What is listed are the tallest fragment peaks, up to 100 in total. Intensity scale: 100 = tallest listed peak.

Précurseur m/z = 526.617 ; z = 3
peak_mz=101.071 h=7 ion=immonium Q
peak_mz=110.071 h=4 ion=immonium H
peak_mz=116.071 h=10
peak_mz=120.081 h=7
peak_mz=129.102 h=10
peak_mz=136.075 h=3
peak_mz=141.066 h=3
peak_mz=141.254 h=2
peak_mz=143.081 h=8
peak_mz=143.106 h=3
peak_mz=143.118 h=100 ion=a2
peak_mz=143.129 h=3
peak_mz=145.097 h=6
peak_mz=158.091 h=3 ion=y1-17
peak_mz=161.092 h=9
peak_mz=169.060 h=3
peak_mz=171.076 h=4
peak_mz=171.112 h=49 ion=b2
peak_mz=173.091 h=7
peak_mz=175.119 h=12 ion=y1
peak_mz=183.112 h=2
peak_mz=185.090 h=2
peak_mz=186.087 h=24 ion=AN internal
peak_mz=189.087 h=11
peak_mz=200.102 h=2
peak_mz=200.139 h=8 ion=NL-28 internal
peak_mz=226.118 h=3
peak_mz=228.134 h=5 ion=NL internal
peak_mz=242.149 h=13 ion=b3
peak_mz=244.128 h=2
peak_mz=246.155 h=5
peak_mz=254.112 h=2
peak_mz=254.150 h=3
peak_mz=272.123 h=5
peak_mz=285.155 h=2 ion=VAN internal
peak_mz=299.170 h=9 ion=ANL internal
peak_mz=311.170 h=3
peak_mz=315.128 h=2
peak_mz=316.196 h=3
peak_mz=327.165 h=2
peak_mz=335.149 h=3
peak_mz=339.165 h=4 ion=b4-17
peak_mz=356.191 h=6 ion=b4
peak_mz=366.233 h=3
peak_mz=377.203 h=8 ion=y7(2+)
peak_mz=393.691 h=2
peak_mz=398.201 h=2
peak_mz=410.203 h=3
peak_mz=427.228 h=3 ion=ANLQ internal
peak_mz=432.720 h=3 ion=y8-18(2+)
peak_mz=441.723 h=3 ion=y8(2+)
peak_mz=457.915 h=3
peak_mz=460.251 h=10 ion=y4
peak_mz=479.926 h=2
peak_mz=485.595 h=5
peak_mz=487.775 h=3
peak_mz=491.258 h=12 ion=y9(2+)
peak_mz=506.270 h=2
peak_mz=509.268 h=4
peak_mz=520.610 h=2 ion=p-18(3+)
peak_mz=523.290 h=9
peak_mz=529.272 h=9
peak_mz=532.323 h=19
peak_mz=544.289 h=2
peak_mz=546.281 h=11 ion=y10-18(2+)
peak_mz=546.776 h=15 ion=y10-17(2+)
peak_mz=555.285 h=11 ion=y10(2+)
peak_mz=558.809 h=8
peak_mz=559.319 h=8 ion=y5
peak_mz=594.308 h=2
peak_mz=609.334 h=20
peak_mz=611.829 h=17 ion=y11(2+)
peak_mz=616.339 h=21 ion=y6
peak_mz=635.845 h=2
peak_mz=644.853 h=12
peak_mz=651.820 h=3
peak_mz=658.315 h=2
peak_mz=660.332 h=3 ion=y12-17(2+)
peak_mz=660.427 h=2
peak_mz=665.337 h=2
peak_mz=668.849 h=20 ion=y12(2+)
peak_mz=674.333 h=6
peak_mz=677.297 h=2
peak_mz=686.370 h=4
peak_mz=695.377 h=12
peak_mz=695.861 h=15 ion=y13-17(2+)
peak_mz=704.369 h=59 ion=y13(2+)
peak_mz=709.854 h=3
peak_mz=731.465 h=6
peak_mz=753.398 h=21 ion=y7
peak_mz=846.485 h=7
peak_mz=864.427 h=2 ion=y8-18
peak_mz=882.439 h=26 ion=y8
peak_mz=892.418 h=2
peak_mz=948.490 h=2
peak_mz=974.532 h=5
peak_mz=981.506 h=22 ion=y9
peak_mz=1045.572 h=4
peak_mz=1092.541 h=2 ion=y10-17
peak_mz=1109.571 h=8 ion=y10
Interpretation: AVANLQVEHGVGVER - confident, 99%
Chemical formula: C67H112N22O22
Calculated mass: 1576.8322 Da
Share of listed intensity explained: 65%
Cleavages seen: 11 of 14
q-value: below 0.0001
Source protein: 3,4-dihydroxy-2-butanone kinase (AXG93_3415s1380, A0A176WEB1)
Position in protein: 287-301
Taxon: Marchantia polymorpha
Precursor neutral mass: 1576.829 Da
Order not shown by the fragments: A1-V2, G12-E14

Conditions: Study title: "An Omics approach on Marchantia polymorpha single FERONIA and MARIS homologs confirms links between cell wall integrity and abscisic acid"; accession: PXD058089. This one is from Marchantia polymorpha. Sample details: run type: fraction series; material: thallus with rhizoids; pooled conditions: Tak-1, Tak-2, Mpfer-1, Mpmri-1; extract: strong cation exchange fractionation; fraction: SCX fraction 8. Cleavage enzyme: trypsin. The instrument in this experiment was Q Exactive Plus; ions were fragmented by HCD.